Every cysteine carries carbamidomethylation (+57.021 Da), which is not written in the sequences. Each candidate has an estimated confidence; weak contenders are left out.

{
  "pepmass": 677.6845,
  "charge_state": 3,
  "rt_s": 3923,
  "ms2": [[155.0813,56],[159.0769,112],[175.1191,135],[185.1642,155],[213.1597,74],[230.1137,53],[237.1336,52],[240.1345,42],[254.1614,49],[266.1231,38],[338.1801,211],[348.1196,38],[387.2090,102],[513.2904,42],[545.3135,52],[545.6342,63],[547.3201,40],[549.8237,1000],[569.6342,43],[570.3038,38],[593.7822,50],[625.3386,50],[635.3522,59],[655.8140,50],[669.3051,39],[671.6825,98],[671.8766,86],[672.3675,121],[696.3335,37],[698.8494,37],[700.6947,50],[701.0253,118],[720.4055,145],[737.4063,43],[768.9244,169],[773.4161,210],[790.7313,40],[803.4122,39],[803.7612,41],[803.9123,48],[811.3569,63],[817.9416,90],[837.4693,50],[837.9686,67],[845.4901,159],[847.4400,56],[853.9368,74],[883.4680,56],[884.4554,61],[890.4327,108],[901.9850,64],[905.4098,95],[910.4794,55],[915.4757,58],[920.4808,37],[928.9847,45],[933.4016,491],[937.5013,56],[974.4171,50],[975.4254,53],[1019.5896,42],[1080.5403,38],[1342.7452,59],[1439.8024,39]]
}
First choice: SSSSGGRGGAEPRPLPLSYR, fairly high, 90%
Modified residues: none
Chemical formula: C85H139N29O29
Calculated monoisotopic mass: 2030.0293 Da
Error: +1.1 ppm
Explained intensity: 44%
Cleavages seen: 7 of 19
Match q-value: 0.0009
Protein: sn-1-specific diacylglycerol lipase ABHD11 (ABHD11, Q8NFV4)
Observed mass: 2030.032 Da
Termini: one end was not made by the enzyme
Peak labels: 175.1191 -> y1 | 254.1614 -> internal-PR | 338.1801 -> y2 | 549.8237 -> y9^2 | 593.7822 -> b13^2 | 635.3522 -> y5 | 671.6825 -> p-18^3 | 698.8494 -> b15^2 | 803.9123 -> b17^2 | 845.4901 -> y7 | 847.4400 -> b18^2 | 905.4098 -> a11 | 920.4808 -> y18-17^2 | 928.9847 -> y18^2 | 933.4016 -> b11

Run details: The study's record names Homo sapiens and Mus musculus. Digestion of the proteins employed trypsin. The spectra were recorded on Q Exactive.